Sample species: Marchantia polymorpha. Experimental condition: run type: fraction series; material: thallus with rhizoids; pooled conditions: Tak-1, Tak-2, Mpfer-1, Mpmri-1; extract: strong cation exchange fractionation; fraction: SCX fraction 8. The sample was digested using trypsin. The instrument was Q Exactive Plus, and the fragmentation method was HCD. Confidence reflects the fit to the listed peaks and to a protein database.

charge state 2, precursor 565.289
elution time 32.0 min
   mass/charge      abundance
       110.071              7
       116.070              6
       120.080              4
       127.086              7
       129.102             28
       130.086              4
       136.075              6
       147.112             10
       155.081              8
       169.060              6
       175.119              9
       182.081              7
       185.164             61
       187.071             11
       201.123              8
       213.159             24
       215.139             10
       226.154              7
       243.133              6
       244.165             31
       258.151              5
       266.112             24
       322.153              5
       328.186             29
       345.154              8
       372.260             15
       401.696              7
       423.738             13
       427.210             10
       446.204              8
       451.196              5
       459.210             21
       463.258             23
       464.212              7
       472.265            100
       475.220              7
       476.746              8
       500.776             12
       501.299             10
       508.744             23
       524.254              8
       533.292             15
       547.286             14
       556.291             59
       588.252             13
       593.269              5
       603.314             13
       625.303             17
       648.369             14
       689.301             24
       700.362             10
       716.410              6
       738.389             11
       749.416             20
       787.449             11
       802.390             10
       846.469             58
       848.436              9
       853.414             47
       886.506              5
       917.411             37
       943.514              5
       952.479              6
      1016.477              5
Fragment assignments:
* 175.119 = y1 +R
* 322.153 = y2 +M[+15.9949]
* 451.196 = y3 +E
* 588.252 = y4 +H
* 689.301 = y5 +T
* 345.154 = y5(2+)
* 802.390 = y6 +I
* 401.696 = y6(2+)
* 917.411 = y7 +D
* 459.210 = y7(2+)
* 1016.477 = y8 +V
* 508.744 = y8(2+)
* 213.159 = b2 +IV
* 328.186 = b3 +D
* 524.254 = y4-CH4SO
* 625.303 = y5-CH4SO
* 738.389 = y6-CH4SO
* 853.414 = y7-CH4SO
* 427.210 = y7-CH4SO(2+)
* 952.479 = y8-CH4SO
* 476.746 = y8-CH4SO(2+)
* 185.164 = a2
* 110.071 = Imm-H
ID: IVDITHEM[+15.9949]R
Match confidence: 0.99
PTMs: oxidation on M8 | Share of listed intensity explained: 39% | Cleavages seen: 8 of 8 | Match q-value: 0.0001 | Protein's organism: Marchantia polymorpha
Likely also present: EGPPTFEKPK, 2+, precursor 565.30. Ions: y1 147.112, b2 187.071, y2 244.165, y3 372.260, y4 501.299, y5 648.369, y6 749.416, y7 846.469